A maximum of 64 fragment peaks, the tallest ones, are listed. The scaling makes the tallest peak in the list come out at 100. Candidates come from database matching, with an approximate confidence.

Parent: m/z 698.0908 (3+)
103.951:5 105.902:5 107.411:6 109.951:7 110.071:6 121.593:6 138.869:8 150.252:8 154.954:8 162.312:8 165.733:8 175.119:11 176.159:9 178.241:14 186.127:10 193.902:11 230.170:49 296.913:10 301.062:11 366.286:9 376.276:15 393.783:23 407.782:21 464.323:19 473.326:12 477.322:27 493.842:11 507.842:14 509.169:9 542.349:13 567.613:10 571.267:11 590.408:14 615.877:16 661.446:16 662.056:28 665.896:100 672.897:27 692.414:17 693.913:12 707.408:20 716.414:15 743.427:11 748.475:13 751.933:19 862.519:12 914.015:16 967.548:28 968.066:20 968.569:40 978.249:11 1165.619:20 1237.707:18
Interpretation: (tmt)-K(tmt)QVLSSENSALTK(tmt) (0.99)
Modified residues: a TMT 6/10/11-plex tag on the N-terminus, a TMT 6/10/11-plex tag on K1 and a TMT 6/10/11-plex tag on K13; Bond coverage: 9 of 12; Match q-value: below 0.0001; Protein match: Complement C3 (C3, A0ABI8ASK7); Location: 67-79; Organism: Felis catus; Stretches of unproven order: K1-V3, S6-E7
Explained peaks: {"whole tag": 230.170, "y_1": 376.276, "b_3 2+": 407.782, "b_4 2+": 464.323, "y_2": 477.322, "b_5 2+": 507.842, "b_6-H2O 2+": 542.349, "y_3": 590.408, "b_7 2+": 615.877, "y_4": 661.446, "b_8 2+": 672.897, "prec-NH3 3+": 692.414, "b_9-H2O 2+": 707.408, "b_9 2+": 716.414, "y_5": 748.475, "b_10 2+": 751.933, "y_6": 862.519, "y_9": 1165.619}

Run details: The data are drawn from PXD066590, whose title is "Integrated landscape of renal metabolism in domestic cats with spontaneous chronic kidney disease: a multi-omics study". Source species: Felis catus. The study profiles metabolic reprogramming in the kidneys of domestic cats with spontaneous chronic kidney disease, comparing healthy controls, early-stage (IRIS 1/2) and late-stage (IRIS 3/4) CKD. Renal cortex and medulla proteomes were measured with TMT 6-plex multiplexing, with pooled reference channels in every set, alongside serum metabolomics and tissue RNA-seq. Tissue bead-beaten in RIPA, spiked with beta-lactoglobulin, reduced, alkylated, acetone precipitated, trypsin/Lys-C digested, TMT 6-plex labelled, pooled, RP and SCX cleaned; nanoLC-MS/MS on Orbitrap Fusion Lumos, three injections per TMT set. Experimental condition: material: kidney medulla. Proteins were cut into peptides with trypsin. The data come from Orbitrap Fusion Lumos.